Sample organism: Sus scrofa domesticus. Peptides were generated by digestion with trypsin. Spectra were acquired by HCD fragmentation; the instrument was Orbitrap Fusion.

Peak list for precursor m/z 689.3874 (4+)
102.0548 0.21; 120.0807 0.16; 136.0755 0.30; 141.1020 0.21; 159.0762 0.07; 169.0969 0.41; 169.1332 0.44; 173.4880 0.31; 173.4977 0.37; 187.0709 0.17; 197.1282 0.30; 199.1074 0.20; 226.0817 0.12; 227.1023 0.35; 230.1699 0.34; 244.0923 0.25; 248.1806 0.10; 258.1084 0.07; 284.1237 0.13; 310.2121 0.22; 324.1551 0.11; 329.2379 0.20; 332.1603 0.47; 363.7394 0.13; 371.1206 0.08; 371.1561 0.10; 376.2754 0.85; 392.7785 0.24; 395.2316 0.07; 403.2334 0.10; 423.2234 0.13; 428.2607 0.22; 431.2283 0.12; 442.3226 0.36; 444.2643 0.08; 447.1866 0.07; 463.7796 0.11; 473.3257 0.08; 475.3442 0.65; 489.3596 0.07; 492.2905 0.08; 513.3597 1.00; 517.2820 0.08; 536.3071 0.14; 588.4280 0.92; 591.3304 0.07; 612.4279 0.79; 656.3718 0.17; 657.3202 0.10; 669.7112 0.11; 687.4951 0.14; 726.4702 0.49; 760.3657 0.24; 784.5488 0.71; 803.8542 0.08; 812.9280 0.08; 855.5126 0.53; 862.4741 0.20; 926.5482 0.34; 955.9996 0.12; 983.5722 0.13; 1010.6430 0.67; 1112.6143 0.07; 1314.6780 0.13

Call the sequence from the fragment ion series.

The precursor at m/z 689.3874 with charge 4+ has a neutral mass of 2753.520 Da.

From a start of water plus a proton (19.018), the y ions read from the C-terminal end:
y1 376.2754: +357.2576 = K(+229.16)
y2 475.3442: +99.0688 = V
y3 588.4280: +113.0838 = L/I
y4 687.4951: +99.0671 = V
y5 784.5488: +97.0537 = P
y7 1010.6430: +226.0942 = tentatively E + P, order unknown
Delta mass, final y ion to intact peptide (MH+): 1743.88 = an unread stretch

b ladder from the N-terminus, baseline proton = 1.007:
b1 329.2379: +328.2306 = V with the terminal +229.16
b2 442.3226: +113.0847 = L/I
b3 513.3597: +71.0371 = A
b4 612.4279: +99.0682 = V
b5 726.4702: +114.0423 = N
b6 855.5126: +129.0424 = E
b7 926.5482: +71.0356 = A
b8 983.5722: +57.0240 = G
b9 1112.6143: +129.0421 = E
b11 1314.6780: +202.0637 = tentatively A + M, or D + S, order unknown

Joining the ladders at b 1314.6780 and y 1010.6430: 430.21 = an unread stretch

From these steps alone: (tmt)-VLAVNEAGE[202.0637][430.21][226.0942]PVLVK(tmt). Mass does not tell L from I, so L stands for either.

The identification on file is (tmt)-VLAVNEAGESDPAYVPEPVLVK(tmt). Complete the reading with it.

Gap 202.0637 -> SD (202.059)
Gap 430.21 -> PAYV (430.222)
Gap 226.0942 -> PE (226.095)
The whole peptide comes to 2753.526 Da, against 2753.520 measured.

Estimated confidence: confident
Peak annotations: 513.3597 is b3; 588.4280 is y3; 376.2754 is y1; 612.4279 is b4; 784.5488 is y5; 1010.6430 is y7; 475.3442 is y2; 855.5126 is b6; 726.4702 is b5; 332.1603 is PAY internal; 169.1332 is VP-CO internal; 169.0969 is PA internal; 442.3226 is b2; 227.1023 is PE internal; 926.5482 is b7; 230.1699 is tag ion; 136.0755 is Imm-Y; 197.1282 is VP internal; 244.0923 is NE internal; 392.7785 is y5++; 310.2121 is PVL internal; 141.1020 is PA-CO internal; 102.0548 is Imm-E; 199.1074 is PE-CO internal; 329.2379 is b1; 187.0709 is GE internal; 687.4951 is y4; 536.3071 is PEPVL internal; 1314.6780 is b11; 423.2234 is VPEP internal; 983.5722 is b8; 284.1237 is DPA internal; 226.0817 is NE-H2O internal; 431.2283 is PAYV internal; 324.1551 is PEP internal; 371.1561 is SDPA internal; 657.3202 is PAYVPE internal; 447.1866 is DPAY internal; 159.0762 is GE-CO internal; 258.1084 is EAG internal; 1112.6143 is b9